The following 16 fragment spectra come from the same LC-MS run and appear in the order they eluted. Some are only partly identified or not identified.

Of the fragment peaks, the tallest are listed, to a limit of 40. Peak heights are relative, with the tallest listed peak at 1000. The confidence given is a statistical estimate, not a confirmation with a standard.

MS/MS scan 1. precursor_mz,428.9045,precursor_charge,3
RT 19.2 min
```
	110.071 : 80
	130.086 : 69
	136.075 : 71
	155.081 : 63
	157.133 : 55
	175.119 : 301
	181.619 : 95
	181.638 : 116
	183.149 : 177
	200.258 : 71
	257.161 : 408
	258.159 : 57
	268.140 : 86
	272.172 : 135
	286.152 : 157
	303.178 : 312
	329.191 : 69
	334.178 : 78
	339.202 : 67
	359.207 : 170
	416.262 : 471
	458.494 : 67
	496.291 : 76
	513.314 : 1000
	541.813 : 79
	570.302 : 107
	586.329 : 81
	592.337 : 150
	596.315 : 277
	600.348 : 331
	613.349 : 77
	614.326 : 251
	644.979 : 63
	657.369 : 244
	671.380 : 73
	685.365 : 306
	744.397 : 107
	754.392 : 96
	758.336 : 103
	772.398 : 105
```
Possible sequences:
1. TTRPGTASPIQR (high)
Bond coverage: 9 of 11
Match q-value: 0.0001
Annotation: 155.081 = internal PG, 175.119 = y1, 257.161 = y4^2, 258.159 = internal TR, 286.152 = y2-NH3, 303.178 = y2, 334.178 = b7-H2O^2, 339.202 = internal PIQ, 359.207 = b3, 416.262 = y3, 496.291 = y4-NH3, 513.314 = y4, 541.813 = y10^2, 586.329 = a6, 592.337 = y11^2, 596.315 = b6-H2O, 600.348 = y5, 614.326 = b6, 657.369 = a7, 671.380 = y6, 685.365 = b7, 744.397 = a8, 754.392 = b8-H2O, 772.398 = b8

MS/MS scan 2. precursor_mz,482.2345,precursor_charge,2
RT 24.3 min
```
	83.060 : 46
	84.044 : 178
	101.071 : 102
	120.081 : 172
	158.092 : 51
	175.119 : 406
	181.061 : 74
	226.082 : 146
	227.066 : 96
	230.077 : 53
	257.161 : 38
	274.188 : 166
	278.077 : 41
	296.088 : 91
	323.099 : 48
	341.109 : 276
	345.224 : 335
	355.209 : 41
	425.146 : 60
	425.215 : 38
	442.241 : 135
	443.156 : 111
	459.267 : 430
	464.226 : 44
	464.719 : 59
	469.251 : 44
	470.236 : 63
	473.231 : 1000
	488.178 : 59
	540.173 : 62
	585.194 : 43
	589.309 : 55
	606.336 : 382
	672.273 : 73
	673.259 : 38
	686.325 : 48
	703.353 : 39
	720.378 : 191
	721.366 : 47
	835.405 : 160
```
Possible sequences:
1. QN[Deamidated]NFNAVR (fairly high)
Bond coverage: 7 of 7
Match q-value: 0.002
Annotation: 84.044 = imm(Q-NH3), 101.071 = a1, 120.081 = imm(F), 158.092 = y1-NH3, 175.119 = y1, 226.082 = b2-H2O, 227.066 = b2-NH3, 230.077 = internal N[Deamidated]N, 257.161 = y2-NH3, 274.188 = y2, 341.109 = b3-NH3, 345.224 = y3, 442.241 = y4-NH3, 459.267 = y4, 473.231 = precursor-H2O^2, 488.178 = b4-NH3, 589.309 = y5-NH3, 606.336 = y5, 672.273 = b6-H2O, 673.259 = b6-NH3, 703.353 = y6-NH3, 720.378 = y6, 835.405 = y7

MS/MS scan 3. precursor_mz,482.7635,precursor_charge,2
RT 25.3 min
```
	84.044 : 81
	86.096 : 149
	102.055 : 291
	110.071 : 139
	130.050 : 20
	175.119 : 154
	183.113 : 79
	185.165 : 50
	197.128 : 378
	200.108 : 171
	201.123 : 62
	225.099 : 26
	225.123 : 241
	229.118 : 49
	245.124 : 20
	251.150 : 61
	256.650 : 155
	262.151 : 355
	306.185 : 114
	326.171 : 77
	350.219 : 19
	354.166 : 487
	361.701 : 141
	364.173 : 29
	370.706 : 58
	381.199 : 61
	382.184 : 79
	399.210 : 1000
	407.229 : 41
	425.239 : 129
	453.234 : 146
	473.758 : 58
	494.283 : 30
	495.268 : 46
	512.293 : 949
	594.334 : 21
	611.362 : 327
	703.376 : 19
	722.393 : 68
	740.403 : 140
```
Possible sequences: unknown

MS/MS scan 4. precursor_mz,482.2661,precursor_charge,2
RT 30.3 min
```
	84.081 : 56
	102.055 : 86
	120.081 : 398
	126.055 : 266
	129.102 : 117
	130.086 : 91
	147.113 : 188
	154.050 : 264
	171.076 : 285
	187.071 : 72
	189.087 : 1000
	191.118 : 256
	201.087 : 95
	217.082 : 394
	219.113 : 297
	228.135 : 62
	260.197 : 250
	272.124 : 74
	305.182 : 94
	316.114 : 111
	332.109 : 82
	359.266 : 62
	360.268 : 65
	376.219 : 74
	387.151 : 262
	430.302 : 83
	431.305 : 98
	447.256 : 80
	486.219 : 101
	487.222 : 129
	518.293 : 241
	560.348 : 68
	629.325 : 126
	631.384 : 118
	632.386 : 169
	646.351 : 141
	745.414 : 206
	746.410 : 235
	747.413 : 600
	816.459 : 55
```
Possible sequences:
1. FAVQAAATGK (high)
Bond coverage: 8 of 9
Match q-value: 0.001
Annotation: 84.081 = imm(K-NH3), 120.081 = imm(F), 129.102 = y1-H2O, 130.086 = y1-NH3, 147.113 = y1, 191.118 = a2, 219.113 = b2, 305.182 = y3, 376.219 = y4, 447.256 = y5, 518.293 = y6, 629.325 = y7-NH3, 646.351 = y7, 745.414 = y8, 816.459 = y9

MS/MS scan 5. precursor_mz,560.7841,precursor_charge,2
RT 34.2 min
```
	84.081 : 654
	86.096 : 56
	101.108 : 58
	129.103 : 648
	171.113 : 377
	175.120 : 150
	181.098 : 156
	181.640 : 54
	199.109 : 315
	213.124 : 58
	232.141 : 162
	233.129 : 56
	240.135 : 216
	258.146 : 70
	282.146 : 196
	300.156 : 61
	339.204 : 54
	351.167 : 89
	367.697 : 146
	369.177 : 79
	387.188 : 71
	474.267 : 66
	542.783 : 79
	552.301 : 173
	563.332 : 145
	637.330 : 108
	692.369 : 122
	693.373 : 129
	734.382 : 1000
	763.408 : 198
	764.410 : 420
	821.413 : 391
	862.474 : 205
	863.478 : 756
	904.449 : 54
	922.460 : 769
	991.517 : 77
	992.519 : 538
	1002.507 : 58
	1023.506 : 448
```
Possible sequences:
1. PTTSPYLEGR (high)
Bond coverage: 8 of 9
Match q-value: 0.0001
Annotation: 86.096 = imm(L/I), 171.113 = a2, 175.120 = y1, 181.098 = b2-H2O, 199.109 = b2, 232.141 = y2, 282.146 = b3-H2O, 300.156 = b3, 367.697 = y6^2, 369.177 = b4-H2O, 387.188 = b4, 474.267 = y4, 637.330 = y5, 734.382 = y6, 821.413 = y7, 904.449 = y8-H2O, 922.460 = y8, 1023.506 = y9

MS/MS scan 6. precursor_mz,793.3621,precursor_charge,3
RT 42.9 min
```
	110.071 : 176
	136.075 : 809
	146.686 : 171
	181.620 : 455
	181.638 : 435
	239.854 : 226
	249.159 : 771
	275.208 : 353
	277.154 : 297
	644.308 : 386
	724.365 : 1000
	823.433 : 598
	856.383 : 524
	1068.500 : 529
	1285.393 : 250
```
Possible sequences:
1. YLTEHPDPNNENMVGYNN[Deamidated]KK (medium)
2. YLTEHPDPNNENMVGYN[Deamidated]NKK (very low)
Same sequence; the site is what is uncertain.
Annotation, taking the likeliest candidate: 110.071 = imm(H), 136.075 = imm(Y), 249.159 = a2, 275.208 = y2, 277.154 = b2, 644.308 = b5, 724.365 = y6, 823.433 = y7, 856.383 = b7, 1068.500 = y9

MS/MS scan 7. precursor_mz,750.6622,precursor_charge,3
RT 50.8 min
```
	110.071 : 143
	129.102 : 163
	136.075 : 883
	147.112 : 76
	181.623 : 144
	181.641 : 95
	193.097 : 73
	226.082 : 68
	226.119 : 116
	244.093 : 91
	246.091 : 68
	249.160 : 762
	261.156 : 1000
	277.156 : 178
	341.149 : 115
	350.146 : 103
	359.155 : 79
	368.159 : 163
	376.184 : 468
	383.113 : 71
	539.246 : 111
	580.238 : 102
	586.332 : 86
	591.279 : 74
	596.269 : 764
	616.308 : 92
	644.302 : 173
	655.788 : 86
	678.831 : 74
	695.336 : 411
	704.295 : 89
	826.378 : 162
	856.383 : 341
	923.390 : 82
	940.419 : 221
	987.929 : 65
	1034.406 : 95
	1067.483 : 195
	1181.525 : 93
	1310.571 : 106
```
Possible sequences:
1. YLTEHPDPNNENMVGYN[Deamidated]NK (fairly high)
2. YLTEHPDPNNENMVGYNN[Deamidated]K (very low)
Same sequence; the site is what is uncertain.
Bond coverage: 13 of 18
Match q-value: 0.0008
Annotation, taking the likeliest candidate: 110.071 = imm(H), 129.102 = y1-H2O, 136.075 = imm(Y), 147.112 = y1, 226.082 = internal NE-H2O, 244.093 = internal NE, 246.091 = internal NM, 249.160 = a2, 261.156 = y2, 277.156 = b2, 350.146 = internal HPD, 359.155 = y3-NH3, 368.159 = internal TEH, 376.184 = y3, 539.246 = y4, 596.269 = y5, 616.308 = a5, 644.302 = b5, 655.788 = b11^2, 695.336 = y6, 704.295 = b12-NH3^2, 826.378 = y7, 856.383 = b7, 923.390 = y8-NH3, 940.419 = y8, 1067.483 = b9, 1181.525 = b10, 1310.571 = b11

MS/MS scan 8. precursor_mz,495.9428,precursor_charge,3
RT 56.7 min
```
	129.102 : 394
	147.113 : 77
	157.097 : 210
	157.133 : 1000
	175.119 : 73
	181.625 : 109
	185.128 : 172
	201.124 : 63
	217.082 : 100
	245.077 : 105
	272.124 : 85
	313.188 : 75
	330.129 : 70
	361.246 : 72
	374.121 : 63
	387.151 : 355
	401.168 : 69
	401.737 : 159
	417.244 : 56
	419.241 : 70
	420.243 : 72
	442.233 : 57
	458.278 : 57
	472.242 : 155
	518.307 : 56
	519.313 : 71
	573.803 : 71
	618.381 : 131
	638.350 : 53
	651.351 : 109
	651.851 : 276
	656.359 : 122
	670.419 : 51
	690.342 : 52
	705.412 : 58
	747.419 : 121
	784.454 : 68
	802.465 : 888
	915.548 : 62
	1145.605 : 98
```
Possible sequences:
1. AIGVDDIPSKETLK (high)
Bond coverage: 8 of 13
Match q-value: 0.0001
Annotation: 129.102 = y1-H2O, 147.113 = y1, 157.097 = internal GV, 157.133 = a2, 185.128 = b2, 272.124 = internal GVD, 313.188 = internal PSK, 330.129 = internal VDD, 361.246 = y3, 387.151 = internal GVDD, 401.737 = y7^2, 458.278 = y8^2, 618.381 = y5, 651.351 = y12^2, 656.359 = internal PSKETL, 705.412 = y6, 784.454 = y7-H2O, 802.465 = y7, 915.548 = y8, 1145.605 = y10

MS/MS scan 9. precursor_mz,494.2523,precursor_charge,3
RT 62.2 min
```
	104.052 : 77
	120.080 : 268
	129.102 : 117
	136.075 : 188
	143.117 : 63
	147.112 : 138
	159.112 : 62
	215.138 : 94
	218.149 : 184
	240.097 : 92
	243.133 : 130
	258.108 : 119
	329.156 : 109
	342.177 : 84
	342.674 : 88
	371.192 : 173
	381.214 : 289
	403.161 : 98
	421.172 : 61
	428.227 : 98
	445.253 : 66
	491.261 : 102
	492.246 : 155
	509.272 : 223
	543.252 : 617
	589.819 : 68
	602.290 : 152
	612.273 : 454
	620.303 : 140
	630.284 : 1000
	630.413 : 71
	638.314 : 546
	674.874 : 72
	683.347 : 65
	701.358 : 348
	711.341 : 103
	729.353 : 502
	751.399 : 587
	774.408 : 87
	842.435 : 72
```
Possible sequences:
1. GRDVDSVLEQYAK picked at isotope +1 (high)
Bond coverage: 10 of 12
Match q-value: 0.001
Annotation: 129.102 = y1-H2O, 136.075 = imm(Y), 147.112 = y1, 215.138 = internal LE-CO, 218.149 = y2, 240.097 = internal EQ-H2O, 243.133 = internal LE, 258.108 = internal EQ, 329.156 = b3, 371.192 = internal LEQ, 381.214 = y3, 403.161 = internal EQY-H2O, 421.172 = internal EQY, 428.227 = b4, 491.261 = y4-H2O, 492.246 = y4-NH3, 509.272 = y4, 543.252 = b5, 602.290 = a6, 612.273 = b6-H2O, 620.303 = y5-H2O, 630.284 = b6, 638.314 = y5, 701.358 = a7, 711.341 = b7-H2O, 729.353 = b7, 751.399 = y6, 842.435 = b8

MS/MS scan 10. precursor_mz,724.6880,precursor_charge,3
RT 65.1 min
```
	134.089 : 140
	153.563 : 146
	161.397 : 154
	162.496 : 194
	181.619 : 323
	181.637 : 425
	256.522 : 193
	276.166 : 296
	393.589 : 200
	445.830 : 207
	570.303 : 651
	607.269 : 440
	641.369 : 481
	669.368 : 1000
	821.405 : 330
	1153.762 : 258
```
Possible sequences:
1. RADLNVPLDDNQTITDDTR (fairly high)
Bond coverage: 5 of 18
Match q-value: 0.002
Annotation: 276.166 = y2, 570.303 = b5, 607.269 = y5, 669.368 = b6, 821.405 = y7

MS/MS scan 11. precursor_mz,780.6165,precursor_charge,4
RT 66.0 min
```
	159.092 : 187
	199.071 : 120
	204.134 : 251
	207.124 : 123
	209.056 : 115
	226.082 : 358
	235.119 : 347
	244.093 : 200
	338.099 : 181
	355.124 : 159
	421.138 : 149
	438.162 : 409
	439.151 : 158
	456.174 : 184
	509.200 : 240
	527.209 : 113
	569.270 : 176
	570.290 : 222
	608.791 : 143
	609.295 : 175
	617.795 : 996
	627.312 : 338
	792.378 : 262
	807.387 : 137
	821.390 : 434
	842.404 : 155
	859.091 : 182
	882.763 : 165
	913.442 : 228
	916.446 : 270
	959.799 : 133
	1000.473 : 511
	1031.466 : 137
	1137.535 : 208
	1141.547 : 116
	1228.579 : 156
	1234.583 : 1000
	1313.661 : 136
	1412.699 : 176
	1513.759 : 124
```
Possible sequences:
1. ENETALSGPRPMEWSTVPHSASQGPGPN[Deamidated]GK (fairly high)
Bond coverage: 14 of 29
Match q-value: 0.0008
Annotation: 159.092 = imm(W), 204.134 = y2, 207.124 = internal PH-CO, 226.082 = b2-H2O, 235.119 = internal PH, 244.093 = b2, 355.124 = b3-H2O, 456.174 = b4-H2O, 527.209 = b5-H2O, 569.270 = y12^2, 570.290 = y6, 608.791 = y13-H2O^2, 609.295 = y13-H2O^2 isotope, 617.795 = y13^2, 627.312 = y7, 792.378 = y23^3, 821.390 = y24^3, 842.404 = y9, 859.091 = y25^3, 882.763 = y26^3, 913.442 = y10, 916.446 = y27^3, 1000.473 = y11, 1137.535 = y12, 1234.583 = y13

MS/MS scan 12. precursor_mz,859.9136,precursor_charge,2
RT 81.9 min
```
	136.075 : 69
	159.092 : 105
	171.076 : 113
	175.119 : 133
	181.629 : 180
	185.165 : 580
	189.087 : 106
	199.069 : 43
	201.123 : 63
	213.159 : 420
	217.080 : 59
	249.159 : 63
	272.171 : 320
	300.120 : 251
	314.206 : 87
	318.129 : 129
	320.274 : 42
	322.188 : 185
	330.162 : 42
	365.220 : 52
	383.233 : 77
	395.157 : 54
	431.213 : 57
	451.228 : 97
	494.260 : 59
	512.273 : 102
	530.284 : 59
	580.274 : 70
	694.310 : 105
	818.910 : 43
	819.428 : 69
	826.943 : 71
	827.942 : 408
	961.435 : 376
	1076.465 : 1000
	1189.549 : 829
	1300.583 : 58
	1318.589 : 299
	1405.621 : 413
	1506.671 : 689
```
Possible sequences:
1. IVTSEIDN[Ammonia-loss]GLNEEFR (medium)
2. IVTSEIDNGLN[Ammonia-loss]EEFR (very low)
Same sequence; the site is what is uncertain.
Annotation, taking the likeliest candidate: 171.076 = internal TS-H2O, 175.119 = y1, 185.165 = a2, 189.087 = internal TS, 199.069 = internal SE-H2O, 201.123 = internal VT, 213.159 = b2, 217.080 = internal SE, 300.120 = internal TSE-H2O, 314.206 = b3, 318.129 = internal TSE, 322.188 = y2, 383.233 = b4-H2O, 431.213 = internal TSEI, 451.228 = y3, 512.273 = b5-H2O, 530.284 = b5, 580.274 = y4, 694.310 = y5, 961.435 = y8, 1076.465 = y9, 1189.549 = y10, 1300.583 = y11-H2O, 1318.589 = y11, 1405.621 = y12, 1506.671 = y13

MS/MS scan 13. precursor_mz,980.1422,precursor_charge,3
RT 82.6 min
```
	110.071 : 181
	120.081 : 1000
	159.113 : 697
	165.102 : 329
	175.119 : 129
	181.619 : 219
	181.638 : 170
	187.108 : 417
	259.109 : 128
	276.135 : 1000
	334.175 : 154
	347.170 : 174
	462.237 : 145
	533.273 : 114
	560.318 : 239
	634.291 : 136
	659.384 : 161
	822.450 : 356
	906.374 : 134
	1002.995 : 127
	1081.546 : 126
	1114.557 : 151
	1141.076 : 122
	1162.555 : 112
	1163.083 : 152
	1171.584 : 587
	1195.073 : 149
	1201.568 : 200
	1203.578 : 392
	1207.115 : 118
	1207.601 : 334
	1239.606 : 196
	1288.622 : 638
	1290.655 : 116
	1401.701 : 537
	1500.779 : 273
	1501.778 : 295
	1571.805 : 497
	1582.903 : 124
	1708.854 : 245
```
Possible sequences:
1. SVFQAPM[Oxidation]GTGTHHAVLSSYEYVSQGLR (high)
Bond coverage: 16 of 26
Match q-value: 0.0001
Annotation: 110.071 = imm(H), 120.081 = imm(F), 159.113 = a2, 175.119 = y1, 187.108 = b2, 276.135 = internal FQ, 334.175 = b3, 347.170 = internal FQA, 462.237 = b4, 533.273 = b5, 560.318 = y5, 659.384 = y6, 822.450 = y7, 1081.546 = y20^2, 1114.557 = y9, 1171.584 = y22-CH4SO^2, 1195.073 = y22-NH3^2, 1201.568 = y10, 1203.578 = y22^2, 1288.622 = y11, 1401.701 = y12, 1500.779 = y13, 1501.778 = y13 isotope, 1571.805 = y14, 1708.854 = y15

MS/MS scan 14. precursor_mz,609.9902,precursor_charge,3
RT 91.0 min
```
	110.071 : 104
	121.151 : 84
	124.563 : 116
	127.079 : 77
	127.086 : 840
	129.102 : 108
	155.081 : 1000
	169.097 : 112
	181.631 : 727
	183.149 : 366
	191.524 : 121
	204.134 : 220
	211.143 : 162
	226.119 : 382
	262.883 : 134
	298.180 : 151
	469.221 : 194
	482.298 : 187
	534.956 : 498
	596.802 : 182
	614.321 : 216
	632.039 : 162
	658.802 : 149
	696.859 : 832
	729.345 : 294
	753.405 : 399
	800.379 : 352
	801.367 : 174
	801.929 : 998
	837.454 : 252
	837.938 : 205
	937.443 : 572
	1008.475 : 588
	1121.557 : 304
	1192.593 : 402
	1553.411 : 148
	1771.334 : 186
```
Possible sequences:
1. GPAPLSLALAHADID[Dehydrated]EAGK (low)
2. GPAPLSLALAHADIDE[Dehydrated]AGK (very low)
Same sequence; the site is what is uncertain.
Annotation, taking the likeliest candidate: 110.071 = imm(H), 127.086 = a2, 129.102 = y1-H2O, 155.081 = b2, 169.097 = internal PA, 183.149 = internal PL-CO, 204.134 = y2, 211.143 = internal PL, 226.119 = b3, 469.221 = y9^2, 482.298 = internal PLSLA, 534.956 = y16^3, 596.802 = y12^2, 614.321 = y6, 696.859 = y14^2, 729.345 = y7, 753.405 = y15^2, 800.379 = y8, 801.929 = y16^2, 837.454 = y17^2, 937.443 = y9, 1008.475 = y10, 1121.557 = y11, 1192.593 = y12

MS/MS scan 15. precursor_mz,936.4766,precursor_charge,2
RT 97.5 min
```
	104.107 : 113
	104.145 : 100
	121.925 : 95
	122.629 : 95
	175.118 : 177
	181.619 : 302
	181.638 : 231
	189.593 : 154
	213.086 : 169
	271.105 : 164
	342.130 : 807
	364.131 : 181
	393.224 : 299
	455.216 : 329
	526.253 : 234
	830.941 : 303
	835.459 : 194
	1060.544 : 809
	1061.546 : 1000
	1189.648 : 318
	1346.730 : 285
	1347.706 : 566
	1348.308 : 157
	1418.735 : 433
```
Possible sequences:
1. PDEIAGTKPEGIGVDFAR (fairly high)
Bond coverage: 7 of 17
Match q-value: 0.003
Annotation: 175.118 = y1, 213.086 = b2, 342.130 = b3, 393.224 = y3, 455.216 = b4, 526.253 = b5, 1060.544 = y10, 1061.546 = y10 isotope, 1346.730 = y13

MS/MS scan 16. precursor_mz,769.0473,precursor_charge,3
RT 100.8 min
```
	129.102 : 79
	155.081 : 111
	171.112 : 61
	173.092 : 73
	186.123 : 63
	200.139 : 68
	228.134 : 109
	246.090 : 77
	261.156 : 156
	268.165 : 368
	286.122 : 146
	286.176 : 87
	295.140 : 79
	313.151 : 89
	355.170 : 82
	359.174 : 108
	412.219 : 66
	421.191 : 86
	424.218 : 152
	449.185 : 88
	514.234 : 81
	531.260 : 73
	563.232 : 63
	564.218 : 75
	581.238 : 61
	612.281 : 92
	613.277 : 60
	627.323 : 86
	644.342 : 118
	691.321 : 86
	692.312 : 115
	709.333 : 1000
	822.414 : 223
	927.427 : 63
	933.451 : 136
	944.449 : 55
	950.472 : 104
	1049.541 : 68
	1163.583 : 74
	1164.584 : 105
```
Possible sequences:
1. ATLMNIADNPTNVQLPGMYNK (high)
Bond coverage: 13 of 20
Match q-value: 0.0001
Annotation: 129.102 = y1-H2O, 155.081 = b2-H2O, 173.092 = b2, 200.139 = internal NI-CO, 228.134 = internal NI, 246.090 = internal MN, 261.156 = y2, 268.165 = b3-H2O, 286.122 = internal PGM, 286.176 = b3, 295.140 = internal NPT-H2O, 313.151 = internal NPT, 355.170 = y6^2, 359.174 = internal LMN, 412.219 = internal PTNV, 424.218 = y3, 449.185 = internal PGMY, 514.234 = b5-NH3, 531.260 = b5, 563.232 = internal PGMYN, 612.281 = y5, 627.323 = b6-NH3, 644.342 = b6, 692.312 = y6-NH3, 709.333 = y6, 822.414 = y7, 927.427 = b9-NH3, 933.451 = y8-NH3, 944.449 = b9, 950.472 = y8, 1049.541 = y9, 1163.583 = y10, 1164.584 = y10 isotope

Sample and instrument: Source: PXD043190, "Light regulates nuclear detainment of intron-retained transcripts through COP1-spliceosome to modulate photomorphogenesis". The sample was sourced from Arabidopsis thaliana. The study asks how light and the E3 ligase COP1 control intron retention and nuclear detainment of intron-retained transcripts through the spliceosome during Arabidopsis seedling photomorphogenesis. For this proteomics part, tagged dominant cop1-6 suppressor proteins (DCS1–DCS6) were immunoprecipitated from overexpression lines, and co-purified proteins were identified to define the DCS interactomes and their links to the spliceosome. Conditions of this sample: genotype: DCS3 overexpression (HA tag); treatment: immunoprecipitation bait DCS3 (HA tag). Digest: trypsin. Run on Orbitrap Fusion, fragmented with HCD.